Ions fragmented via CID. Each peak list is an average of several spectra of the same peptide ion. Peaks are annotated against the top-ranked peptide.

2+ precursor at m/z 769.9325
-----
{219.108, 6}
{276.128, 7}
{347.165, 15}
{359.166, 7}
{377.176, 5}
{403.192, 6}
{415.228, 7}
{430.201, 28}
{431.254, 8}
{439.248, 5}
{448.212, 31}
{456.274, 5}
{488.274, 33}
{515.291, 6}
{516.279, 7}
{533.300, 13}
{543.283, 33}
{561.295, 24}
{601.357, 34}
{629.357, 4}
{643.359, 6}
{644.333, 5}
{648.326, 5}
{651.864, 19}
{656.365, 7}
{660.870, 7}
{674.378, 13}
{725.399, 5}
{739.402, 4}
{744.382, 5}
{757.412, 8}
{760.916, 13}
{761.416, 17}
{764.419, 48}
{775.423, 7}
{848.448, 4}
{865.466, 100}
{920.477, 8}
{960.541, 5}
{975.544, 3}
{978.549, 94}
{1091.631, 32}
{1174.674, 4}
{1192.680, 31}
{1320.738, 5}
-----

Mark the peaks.
219.108 is b2, 276.128 is internal-FQ, 347.165 is b3, 359.166 is internal-FQT-H2O, 377.176 is internal-FQT, 430.201 is b4-H2O, 431.254 is y4, 448.212 is b4, 456.274 is internal-QTLL, 488.274 is y5, 533.300 is a5, 543.283 is b5-H2O, 561.295 is b5, 601.357 is y6, 651.864 is y12-H2O(2+), 656.365 is b6-H2O, 660.870 is y12(2+), 674.378 is b6, 725.399 is y13-H2O(2+), 757.412 is b7-H2O, 760.916 is p-H2O(2+), 761.416 is p-NH3(2+), 764.419 is y7, 775.423 is b7, 865.466 is y8, 920.477 is b8-H2O, 960.541 is y9-H2O, 978.549 is y9, 1091.631 is y10, 1174.674 is y11-H2O, 1192.680 is y11, 1320.738 is y12

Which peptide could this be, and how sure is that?
AFQTLLTYIGNVAK
Estimated probability: 99%
Alternative assignments: -

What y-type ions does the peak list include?
y4, y5, y6, y7, y8, y9, y10, y11 and y12.

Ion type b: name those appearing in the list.
b2, b3, b4, b5, b6 and b7.

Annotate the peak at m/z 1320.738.
The peak at m/z 1320.738 is assigned to y12, which represents the last 12 residues (QTLLTYIGNVAK), charge 1+.

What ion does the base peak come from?
The ion y8 gives the peak at m/z 865.466; it corresponds to the last 8 residues (TYIGNVAK), charge 1+.